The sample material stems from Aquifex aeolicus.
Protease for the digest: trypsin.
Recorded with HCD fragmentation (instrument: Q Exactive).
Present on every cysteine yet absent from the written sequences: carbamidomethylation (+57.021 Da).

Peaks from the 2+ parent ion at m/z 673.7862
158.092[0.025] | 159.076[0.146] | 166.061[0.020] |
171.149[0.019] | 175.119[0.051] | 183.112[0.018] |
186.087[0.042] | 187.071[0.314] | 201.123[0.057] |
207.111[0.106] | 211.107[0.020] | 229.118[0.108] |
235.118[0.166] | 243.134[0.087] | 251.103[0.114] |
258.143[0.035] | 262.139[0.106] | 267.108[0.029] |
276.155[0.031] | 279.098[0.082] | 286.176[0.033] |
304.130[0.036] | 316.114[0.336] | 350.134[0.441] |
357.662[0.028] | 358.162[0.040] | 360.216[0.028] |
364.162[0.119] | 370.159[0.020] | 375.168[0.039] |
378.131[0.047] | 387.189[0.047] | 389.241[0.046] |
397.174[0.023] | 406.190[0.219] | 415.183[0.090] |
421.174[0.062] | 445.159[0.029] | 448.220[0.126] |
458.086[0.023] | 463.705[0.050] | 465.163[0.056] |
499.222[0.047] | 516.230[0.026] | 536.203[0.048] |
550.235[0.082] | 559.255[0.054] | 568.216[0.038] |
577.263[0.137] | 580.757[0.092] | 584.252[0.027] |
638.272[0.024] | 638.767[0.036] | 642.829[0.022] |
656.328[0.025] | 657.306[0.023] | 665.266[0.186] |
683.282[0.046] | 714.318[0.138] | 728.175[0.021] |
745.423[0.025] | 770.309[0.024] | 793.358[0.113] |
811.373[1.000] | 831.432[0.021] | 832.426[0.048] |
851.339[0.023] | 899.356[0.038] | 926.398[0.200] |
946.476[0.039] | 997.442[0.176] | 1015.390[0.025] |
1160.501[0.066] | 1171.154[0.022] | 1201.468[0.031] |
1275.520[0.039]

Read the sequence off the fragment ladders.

The uncharged mass of the precursor at m/z 673.7862 (2+) is 1345.558 Da.

We read the y series from the C-terminus, starting from water plus a proton (19.018):
y2 262.139: +243.121 = possibly D + K, or R + S (order not shown)
y3 448.220: +186.081 = W
y4 577.263: +129.043 = E
y5 714.318: +137.055 = H
y6 811.373: +97.055 = P
y7 926.398: +115.025 = D
y8 997.442: +71.044 = A
y9 1160.501: +163.059 = Y
y10 1275.520: +115.019 = D
Last y ion to MH+: 71.05 = A

We read the b series from the N-terminus, starting from a proton (1.007):
b ion 187.071: +186.064 = possibly W, or A + D, or E + G (order not shown)
b ion 350.134: +163.063 = Y
b ion 421.174: +71.040 = A
b ion 536.203: +115.029 = D
b ion 770.309: +234.106 = possibly A + Y, or F + S, or H + P (order not shown)
b ion 899.356: +129.047 = E
Subtracting water and the last b ion from MH+: 429.20 = a gap, not read here

Combined: ADYADPHEW[243.121]. These steps give only the mass of each gap.

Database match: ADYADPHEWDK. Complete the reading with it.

243.121 Da is DK, whose residues add up to 243.122.
The whole peptide comes to 1345.557 Da, against 1345.558 measured.

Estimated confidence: very strong
Ion assignments:
y2 +DK 262.139
y3 +W 448.220
y4 +E 577.263
y5 +H 714.318
y5 2+ 357.662
y6 +P 811.373
y6 2+ 406.190
y7 +D 926.398
y7 2+ 463.705
y8 +A 997.442
y8 2+ 499.222
y9 +Y 1160.501
y9 2+ 580.757
y10 +D 1275.520
y10 2+ 638.272
b2 +AD 187.071
b3 +Y 350.134
b4 +A 421.174
b5 +D 536.203
b7 +PH 770.309
b8 +E 899.356
y4-H2O 559.255
y6-H2O 793.358
a2 159.076
precursor-NH3 2+ 665.266
int. PH 235.118
int. DY-CO 251.103
int. HE 267.108
int. DY 279.098
int. PHE 364.162
int. DYAD 465.163
int. HEWD 568.216